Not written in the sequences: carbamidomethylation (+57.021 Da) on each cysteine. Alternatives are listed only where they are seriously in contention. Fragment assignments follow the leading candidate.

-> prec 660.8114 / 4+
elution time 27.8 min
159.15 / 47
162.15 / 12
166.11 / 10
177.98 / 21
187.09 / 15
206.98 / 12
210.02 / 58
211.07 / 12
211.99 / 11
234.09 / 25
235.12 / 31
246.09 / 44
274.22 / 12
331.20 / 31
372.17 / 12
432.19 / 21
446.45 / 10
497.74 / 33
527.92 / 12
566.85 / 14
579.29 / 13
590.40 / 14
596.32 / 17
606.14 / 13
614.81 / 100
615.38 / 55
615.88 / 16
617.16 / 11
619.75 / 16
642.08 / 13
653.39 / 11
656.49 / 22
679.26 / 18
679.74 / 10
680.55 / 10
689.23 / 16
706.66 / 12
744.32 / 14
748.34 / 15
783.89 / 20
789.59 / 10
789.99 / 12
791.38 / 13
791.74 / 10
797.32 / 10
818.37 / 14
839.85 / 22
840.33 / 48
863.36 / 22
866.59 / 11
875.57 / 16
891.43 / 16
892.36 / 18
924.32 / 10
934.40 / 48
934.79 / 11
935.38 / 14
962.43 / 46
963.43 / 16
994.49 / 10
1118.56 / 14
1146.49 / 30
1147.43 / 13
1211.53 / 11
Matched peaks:
- 596.32: y5
- 994.49: y8 +HCT
- 497.74: y8^2+
- 614.81: y10^2+ +PH
- 679.74: y11^2+ +E
- 748.34: y12^2+ +H
- 791.38: y13^2+ +S
- 840.33: y14^2+ +P
- 875.57: y15^2+ +A
- 789.99: y20^3+
- 274.22: b2 +CI
- 590.40: b4 +CR
- 744.32: b6 +PG
- 891.43: b7 +F
- 446.45: b7^2+
- 962.43: b8 +A
- 1146.49: b10 +PS
- 706.66: b12^2+ +HE
- 892.36: b15^2+ +PHH
- 579.29: y5-17
- 1211.53: y10-17
- 246.09: a2
- 934.40: a8
- 1118.56: a10
- 656.49: precursor-18^4+
- 963.43: b8 13C
- 1147.43: b10 13C
Best match: CICRPGFAPSHEPHHCTPARPR
P(correct): 99%
Elemental formula: C111H170N40O30S3 | Calculated mass: 2639.2169 Da | Intensity explained: 48% | Bonds covered: 12 of 21 | Precursor neutral mass: 2639.216 Da | Residues whose order the peaks leave open: C1-I2, C3-R4, P5-G6, P13-H14, C16-T17, P18-R22

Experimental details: Enzymatic digestion was performed using trypsin. Acquired with HCD fragmentation. MS2 resolution: low (0.5 m/z tolerance).